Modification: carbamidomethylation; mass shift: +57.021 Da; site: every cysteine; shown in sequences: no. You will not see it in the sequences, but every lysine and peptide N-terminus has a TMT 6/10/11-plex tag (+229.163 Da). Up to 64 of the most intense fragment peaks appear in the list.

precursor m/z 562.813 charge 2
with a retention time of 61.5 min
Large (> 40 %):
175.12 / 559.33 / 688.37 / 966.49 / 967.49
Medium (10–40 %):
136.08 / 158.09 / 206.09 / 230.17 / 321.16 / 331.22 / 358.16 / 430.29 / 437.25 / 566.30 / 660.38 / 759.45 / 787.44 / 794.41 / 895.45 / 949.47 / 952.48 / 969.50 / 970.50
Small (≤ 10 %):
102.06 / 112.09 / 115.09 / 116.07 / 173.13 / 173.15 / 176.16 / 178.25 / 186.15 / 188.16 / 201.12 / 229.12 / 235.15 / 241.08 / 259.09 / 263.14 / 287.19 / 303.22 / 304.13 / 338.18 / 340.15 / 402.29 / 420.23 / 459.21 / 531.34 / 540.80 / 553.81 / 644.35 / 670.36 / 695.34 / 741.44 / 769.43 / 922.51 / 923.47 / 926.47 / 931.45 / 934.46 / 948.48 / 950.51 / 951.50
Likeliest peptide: TVEEVYR
Probability correct: 0.99
Mods: only the fixed ones
Formula: C47[13C]4H82N11[15N]O16
Calculated mass: 1123.6076 Da
Cleavages seen: 6 of 6
Taxon: Desulfitobacterium hafniense
Neutral mass: 1123.611 Da
Peptide ends: one end was not made by the enzyme
Order not fixed by the main ion series: none
Assignments:
mz,ion
102.06,imm E
112.09,imm R-NH3
136.08,imm Y
158.09,y1-NH3
175.12,y1
201.12,int VE-CO
229.12,int VE
230.17,whole tag
235.15,int VY-CO
241.08,int EE-H2O
259.09,int EE
263.14,int VY
303.22,a1
321.16,y2-NH3
331.22,b1
338.18,y2
340.15,int VEE-H2O
358.16,int VEE
402.29,a2
420.23,y3-NH3
430.29,b2
437.25,y3
531.34,a3
553.81,precursor-H2O++
559.33,b3
566.30,y4
660.38,a4
670.36,b4-H2O
688.37,b4
695.34,y5
759.45,a5
769.43,b5-H2O
787.44,b5
794.41,y6
922.51,a6
950.51,b6

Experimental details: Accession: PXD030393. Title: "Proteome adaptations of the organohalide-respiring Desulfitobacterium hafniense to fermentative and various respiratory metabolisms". Organism: Desulfitobacterium hafniense DCB-2. Digestion of the proteins employed trypsin. Instrument and fragmentation method: Orbitrap Fusion Lumos, HCD.